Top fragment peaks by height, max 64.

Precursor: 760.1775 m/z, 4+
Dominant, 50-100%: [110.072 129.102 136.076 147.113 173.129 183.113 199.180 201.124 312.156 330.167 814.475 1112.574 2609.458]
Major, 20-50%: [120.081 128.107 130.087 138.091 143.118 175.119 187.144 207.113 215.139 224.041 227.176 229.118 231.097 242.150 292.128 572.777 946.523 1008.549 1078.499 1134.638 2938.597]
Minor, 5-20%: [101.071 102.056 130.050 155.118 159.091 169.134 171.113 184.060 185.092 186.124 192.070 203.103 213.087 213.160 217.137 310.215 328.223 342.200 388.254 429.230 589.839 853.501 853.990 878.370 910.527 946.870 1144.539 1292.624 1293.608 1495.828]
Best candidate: VTEVLQTPDHVLPLFGLAVGHPANLSGKK - 0.90
Modifications: none
Molecular formula: C139H225N37O39
Precursor error: +1.6 ppm
Intensity explained: 60%
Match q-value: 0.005
From protein: FMN reductase (NADPH) (nfrA1, P39605)
Location: 145-173
Fragment matches: 173.13 = a2+, 201.12 = b2+, 183.11 = b2-H2O+, 129.10 = y1-H2O+, 814.48 = y8+, 2609.46 = y25+, 147.11 = y1+, 312.16 = b3-H2O+, 110.07 = H immonium, 330.17 = b3+, 120.08 = F immonium, 1008.55 = y10+, 231.10 = internal TE, 946.52 = y27+++, 242.15 = internal LQ, 2938.60 = y28+, 130.09 = y1-NH3+, 229.12 = internal EV, 143.12 = internal GL-CO, 185.09 = internal PD-CO, 186.12 = internal GK, 101.07 = Q immonium, 203.10 = internal TE-CO, 429.23 = b4+, 213.16 = internal VL, 342.20 = internal EVL, 310.22 = internal VLP, 1495.83 = y15+, 102.06 = E immonium, 213.09 = internal PD, 171.11 = internal GL, 853.50 = y17++, 589.84 = y12++

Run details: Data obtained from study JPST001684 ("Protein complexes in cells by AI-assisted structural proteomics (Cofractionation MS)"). Source organism: Bacillus subtilis subsp. subtilis str. 168. Recorded for this sample: strain: 168. enzyme=trypsin. These spectra were measured on Q Exactive.